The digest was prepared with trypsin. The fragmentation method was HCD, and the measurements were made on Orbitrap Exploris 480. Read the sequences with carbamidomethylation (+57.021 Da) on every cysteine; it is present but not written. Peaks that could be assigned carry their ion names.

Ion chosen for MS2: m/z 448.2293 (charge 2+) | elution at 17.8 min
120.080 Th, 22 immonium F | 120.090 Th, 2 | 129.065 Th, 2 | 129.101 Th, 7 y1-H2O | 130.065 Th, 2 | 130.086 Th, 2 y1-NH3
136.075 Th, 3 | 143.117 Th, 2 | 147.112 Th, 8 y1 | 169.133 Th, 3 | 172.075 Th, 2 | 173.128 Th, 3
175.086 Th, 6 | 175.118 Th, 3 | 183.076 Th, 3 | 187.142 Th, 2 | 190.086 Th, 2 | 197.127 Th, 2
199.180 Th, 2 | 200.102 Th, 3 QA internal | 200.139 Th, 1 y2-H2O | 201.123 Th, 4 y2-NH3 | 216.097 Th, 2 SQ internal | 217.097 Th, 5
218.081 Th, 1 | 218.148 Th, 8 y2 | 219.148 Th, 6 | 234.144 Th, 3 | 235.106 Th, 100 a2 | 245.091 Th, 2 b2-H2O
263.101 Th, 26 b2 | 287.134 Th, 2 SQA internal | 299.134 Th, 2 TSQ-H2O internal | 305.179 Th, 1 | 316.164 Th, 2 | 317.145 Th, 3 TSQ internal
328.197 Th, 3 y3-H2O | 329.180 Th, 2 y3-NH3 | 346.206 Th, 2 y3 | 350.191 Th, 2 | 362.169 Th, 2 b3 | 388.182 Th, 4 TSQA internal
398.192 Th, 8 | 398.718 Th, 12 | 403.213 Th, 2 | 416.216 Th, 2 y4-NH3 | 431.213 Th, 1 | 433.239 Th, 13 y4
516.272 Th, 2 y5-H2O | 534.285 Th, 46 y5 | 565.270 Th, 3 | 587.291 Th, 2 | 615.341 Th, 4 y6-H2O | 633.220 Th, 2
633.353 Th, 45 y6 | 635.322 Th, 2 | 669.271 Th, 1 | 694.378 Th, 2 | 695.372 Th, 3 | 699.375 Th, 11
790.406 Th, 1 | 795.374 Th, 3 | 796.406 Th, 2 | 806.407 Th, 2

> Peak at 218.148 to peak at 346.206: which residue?
The distance between the peaks is 128.058, which fits the residue mass of glutamine (Q), 128.059.

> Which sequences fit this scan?
DFVTSQAK - 0.99

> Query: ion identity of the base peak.
m/z 235.106 corresponds to a2, i.e. the first 2 residues (DF), charge 1+, minus CO.

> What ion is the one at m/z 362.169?
The peak at m/z 362.169 is b3: the first 3 residues (DFV), charge 1+.